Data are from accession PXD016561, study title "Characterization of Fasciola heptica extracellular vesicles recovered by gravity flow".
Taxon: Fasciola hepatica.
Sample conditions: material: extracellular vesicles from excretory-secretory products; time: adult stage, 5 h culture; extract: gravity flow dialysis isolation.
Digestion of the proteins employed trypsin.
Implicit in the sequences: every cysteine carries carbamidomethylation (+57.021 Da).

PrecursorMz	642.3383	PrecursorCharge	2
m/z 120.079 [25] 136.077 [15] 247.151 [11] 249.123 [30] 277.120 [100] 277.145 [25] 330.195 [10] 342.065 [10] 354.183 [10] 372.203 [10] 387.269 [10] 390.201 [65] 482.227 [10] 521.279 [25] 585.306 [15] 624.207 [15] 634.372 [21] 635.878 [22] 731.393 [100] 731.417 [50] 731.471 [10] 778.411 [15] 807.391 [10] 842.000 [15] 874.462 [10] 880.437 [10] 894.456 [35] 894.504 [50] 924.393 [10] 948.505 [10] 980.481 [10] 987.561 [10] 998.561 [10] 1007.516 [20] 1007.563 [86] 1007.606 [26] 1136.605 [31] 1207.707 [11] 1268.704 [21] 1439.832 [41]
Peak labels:
521.28,y4
634.37,y5
731.42,y6
894.46,y7
1007.56,y8
1136.61,y9
277.12,b2
390.20,b3
249.12,a2
585.31,internal-PLWST
120.08,immonium F
136.08,immonium Y
Possible peptides:
- FELYPLWSTK	0.99
Elemental formula: C64H90N12O16 | Share of listed intensity explained: 49% | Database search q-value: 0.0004 | Protein: Trematode PH-like domain-containing protein (D915_001701, A0A4E0RF38) | Taxon: Fasciola hepatica | Observed mass: 1282.662 Da | Order not shown by the fragments: W7-K10